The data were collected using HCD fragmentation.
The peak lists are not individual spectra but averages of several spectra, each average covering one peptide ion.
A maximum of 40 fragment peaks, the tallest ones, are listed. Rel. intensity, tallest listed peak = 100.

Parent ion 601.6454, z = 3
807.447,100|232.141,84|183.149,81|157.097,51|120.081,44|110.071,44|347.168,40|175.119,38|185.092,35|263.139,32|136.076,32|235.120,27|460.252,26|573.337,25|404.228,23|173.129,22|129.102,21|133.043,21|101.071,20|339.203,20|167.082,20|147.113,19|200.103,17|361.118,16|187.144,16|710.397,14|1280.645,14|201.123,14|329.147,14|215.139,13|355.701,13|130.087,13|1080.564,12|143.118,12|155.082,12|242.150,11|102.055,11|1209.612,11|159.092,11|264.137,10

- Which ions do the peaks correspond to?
  101.071 is Imm-Q, 102.055 is Imm-E, 110.071 is Imm-H, 133.043 is Imm-C(cam), 157.097 is a2, 167.082 is b2-H2O, 175.119 is y1, 185.092 is b2, 200.103 is internal-QA, 232.141 is y2, 235.120 is internal-PH, 242.150 is internal-IQ, 264.137 is b3-H2O, 329.147 is internal-QAE, 339.203 is internal-PIQ, 347.168 is y3, 355.701 is y6²⁺, 361.118 is internal-AEC(cam), 404.228 is y7²⁺, 460.252 is y4, 573.337 is y5, 710.397 is y6, 807.447 is y7, 1080.564 is y9, 1209.612 is y10, 1280.645 is y11

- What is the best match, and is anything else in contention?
  PSPIQAEC(cam)IPHLLN(deam)GR, probability 99%

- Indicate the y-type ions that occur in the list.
  y1, y2, y3, y4, y5, y6, y7, y9, y10 and y11.

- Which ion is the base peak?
  That peak, m/z 807.447, is y7: the last 7 residues (PHLLNGR), charge 1+.